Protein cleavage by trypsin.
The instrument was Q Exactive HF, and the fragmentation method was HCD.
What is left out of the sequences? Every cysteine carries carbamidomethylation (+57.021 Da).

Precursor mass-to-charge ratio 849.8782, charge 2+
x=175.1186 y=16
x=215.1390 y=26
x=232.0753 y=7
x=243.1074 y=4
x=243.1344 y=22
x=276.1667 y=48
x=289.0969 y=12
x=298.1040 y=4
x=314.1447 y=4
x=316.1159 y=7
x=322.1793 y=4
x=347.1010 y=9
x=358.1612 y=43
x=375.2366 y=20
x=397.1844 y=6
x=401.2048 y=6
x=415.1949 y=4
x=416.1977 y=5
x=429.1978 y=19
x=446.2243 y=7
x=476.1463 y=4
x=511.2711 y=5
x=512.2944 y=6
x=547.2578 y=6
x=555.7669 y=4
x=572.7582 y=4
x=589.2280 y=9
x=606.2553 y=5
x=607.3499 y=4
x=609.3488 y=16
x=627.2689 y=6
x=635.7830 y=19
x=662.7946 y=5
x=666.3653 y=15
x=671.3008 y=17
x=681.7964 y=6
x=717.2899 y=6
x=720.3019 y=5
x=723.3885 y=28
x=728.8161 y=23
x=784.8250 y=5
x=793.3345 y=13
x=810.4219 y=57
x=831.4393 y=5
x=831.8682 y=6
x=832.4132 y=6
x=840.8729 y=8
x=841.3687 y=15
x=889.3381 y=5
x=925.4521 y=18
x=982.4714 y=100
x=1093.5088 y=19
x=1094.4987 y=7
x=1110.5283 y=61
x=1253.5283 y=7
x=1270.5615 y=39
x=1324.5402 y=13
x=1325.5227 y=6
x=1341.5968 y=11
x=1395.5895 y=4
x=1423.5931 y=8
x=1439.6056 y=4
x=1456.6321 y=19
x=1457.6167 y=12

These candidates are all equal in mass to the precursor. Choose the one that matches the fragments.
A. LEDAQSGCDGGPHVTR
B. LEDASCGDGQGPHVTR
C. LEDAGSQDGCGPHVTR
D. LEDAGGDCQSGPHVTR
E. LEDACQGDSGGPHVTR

LEDACQGDSGGPHVTR, choice E.

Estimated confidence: near certain
Annotation: 175.1186 y1, 215.1390 a2, 232.0753 internal AC, 243.1344 b2, 276.1667 y2, 289.0969 internal CQ, 298.1040 internal EDA-H2O, 316.1159 internal EDA, 347.1010 internal DAC, 358.1612 b3, 375.2366 y3, 401.2048 a4, 429.1978 b4, 476.1463 internal EDAC, 512.2944 y4, 547.2578 y11-NH3++, 555.7669 y11++, 589.2280 b5, 609.3488 y5, 627.2689 y12-NH3++, 635.7830 y12++, 662.7946 y13-NH3++, 666.3653 y6, 671.3008 y13++, 717.2899 b6, 720.3019 y14-NH3++, 723.3885 y7, 728.8161 y14++, 784.8250 y15-NH3++, 793.3345 y15++, 810.4219 y8, 840.8729 parent-H2O++, 841.3687 parent-NH3++, 889.3381 b8, 925.4521 y9, 982.4714 y10, 1093.5088 y11-NH3, 1110.5283 y11, 1253.5283 y12-NH3, 1270.5615 y12, 1324.5402 b13, 1341.5968 y13, 1395.5895 a14, 1423.5931 b14, 1439.6056 y14-NH3, 1456.6321 y14